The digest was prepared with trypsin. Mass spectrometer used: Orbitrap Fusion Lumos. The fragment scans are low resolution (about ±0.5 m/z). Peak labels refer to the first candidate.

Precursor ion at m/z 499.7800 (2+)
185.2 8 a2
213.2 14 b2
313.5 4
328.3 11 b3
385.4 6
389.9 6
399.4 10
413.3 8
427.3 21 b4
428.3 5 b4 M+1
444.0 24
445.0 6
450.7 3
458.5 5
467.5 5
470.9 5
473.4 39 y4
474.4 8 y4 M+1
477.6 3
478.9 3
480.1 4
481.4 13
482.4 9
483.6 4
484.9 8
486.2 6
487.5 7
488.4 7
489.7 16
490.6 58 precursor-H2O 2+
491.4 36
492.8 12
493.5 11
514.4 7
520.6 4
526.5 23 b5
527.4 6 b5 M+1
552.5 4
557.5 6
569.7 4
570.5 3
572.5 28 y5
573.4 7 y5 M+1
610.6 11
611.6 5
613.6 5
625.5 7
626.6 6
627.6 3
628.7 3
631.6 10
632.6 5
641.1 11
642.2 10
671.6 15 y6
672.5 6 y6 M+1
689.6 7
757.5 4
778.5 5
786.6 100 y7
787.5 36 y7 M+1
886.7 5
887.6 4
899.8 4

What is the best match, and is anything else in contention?
  VLDVVPNDK, near certain